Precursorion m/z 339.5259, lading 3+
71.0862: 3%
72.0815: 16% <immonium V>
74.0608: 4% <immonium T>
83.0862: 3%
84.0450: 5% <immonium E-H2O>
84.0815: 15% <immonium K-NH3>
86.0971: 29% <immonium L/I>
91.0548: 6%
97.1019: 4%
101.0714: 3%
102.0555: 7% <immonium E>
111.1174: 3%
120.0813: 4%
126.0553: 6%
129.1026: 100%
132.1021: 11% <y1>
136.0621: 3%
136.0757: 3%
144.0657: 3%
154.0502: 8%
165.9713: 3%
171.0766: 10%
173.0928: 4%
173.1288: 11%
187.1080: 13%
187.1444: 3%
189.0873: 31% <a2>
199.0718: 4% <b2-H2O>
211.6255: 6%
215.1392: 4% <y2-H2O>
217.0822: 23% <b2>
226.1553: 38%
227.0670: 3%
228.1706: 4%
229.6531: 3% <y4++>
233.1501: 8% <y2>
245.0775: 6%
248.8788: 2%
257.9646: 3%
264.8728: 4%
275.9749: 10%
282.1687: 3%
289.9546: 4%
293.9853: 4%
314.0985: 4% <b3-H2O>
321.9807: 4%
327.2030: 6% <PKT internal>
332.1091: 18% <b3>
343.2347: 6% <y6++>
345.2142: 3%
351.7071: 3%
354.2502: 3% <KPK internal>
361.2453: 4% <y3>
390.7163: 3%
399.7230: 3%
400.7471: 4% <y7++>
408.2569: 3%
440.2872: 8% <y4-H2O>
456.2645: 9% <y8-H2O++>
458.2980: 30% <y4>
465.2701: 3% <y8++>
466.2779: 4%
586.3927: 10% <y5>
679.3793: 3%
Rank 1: SEDVKPKTL, firm, 99%
Monoisotopic mass: 1015.5550 Da; Error: +0.9 ppm; Cleavages seen: 8 of 8; From protein: LIM and calponin homology domains-containing protein 1 (LIMCH1, Q9UPQ0); Organism: Homo sapiens

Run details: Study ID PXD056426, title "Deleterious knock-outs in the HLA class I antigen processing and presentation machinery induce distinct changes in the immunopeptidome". The sample was taken from Homo sapiens. Recorded for this sample: strain: HAP1; material: cultured cells; extract: HLA class I immunopeptides (W6/32 immunoprecipitation). Digestion enzyme: none used. Precursors were fragmented using HCD; instrument: Q Exactive HF.